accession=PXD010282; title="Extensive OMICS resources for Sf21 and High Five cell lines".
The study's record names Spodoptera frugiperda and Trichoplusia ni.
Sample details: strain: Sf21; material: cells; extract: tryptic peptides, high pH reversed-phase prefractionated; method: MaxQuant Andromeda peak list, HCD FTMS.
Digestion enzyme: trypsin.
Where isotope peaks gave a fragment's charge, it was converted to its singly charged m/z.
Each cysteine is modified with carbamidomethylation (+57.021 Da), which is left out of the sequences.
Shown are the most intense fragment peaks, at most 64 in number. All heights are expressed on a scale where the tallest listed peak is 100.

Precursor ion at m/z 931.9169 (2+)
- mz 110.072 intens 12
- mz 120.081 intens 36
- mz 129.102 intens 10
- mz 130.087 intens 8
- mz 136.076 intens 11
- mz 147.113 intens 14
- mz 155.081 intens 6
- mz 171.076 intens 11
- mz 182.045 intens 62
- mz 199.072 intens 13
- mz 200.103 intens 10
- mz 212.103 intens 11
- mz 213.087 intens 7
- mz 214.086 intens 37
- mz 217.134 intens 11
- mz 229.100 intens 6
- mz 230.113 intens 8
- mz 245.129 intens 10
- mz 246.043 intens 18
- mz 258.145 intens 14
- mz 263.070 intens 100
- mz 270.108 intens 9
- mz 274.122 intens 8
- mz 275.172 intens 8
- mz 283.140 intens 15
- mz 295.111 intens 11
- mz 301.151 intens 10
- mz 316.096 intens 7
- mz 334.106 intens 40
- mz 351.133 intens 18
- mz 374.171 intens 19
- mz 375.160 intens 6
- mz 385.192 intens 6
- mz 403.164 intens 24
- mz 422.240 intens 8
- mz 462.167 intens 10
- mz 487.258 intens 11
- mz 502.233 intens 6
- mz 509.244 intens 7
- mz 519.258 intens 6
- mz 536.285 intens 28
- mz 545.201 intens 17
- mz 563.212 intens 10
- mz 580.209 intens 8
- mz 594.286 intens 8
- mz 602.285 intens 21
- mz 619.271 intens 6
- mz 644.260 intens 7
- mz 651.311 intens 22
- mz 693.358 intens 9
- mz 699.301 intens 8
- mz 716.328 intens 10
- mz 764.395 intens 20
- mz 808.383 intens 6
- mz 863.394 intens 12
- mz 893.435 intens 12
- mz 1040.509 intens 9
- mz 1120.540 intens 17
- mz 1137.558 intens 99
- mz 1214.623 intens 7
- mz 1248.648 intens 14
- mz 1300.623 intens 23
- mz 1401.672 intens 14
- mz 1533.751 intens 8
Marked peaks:
y1 +K 147.113
y2 +Q 275.172
y3 +F 422.240
y4 +N 536.285
y5 +D 651.311
y6 +L 764.395
y7 +E 893.435
y8 +F 1040.509
y9 +P 1137.558
y10 +Y 1300.623
y11 +T 1401.672
b2 +DM(ox) 263.070
b3 +A 334.106
b4 +Q 462.167
b5 +T 563.212
y1-H2O 129.102
y1-NH3 130.087
y2-NH3 258.145
y4-NH3 519.258
y9-NH3 1120.540
b2-CH4SO 199.072
b3-CH4SO 270.108
b3-H2O 316.096
b5-H2O 545.201
int. AQ 200.103
int. QT-H2O 212.103
int. PF-CO 217.134
int. QT 230.113
int. PF 245.129
int. AQT-H2O 283.140
int. AQT 301.151
int. PFE 374.171
int. PFEL 487.258
int. TYPF 509.244
int. PFELD 602.285
int. PFELDN 716.328
Imm-F 120.081
Imm-Y 136.076
Peptide call: DM(ox)AQTYPFELDNFQK [0.99]
Modified residues: oxidation on M2 | Formula: C83H119N19O28S | Monoisotopic mass: 1861.8193 Da | Share of listed intensity explained: 68% | Bonds covered: 13 of 14 | Measured neutral mass: 1861.819 Da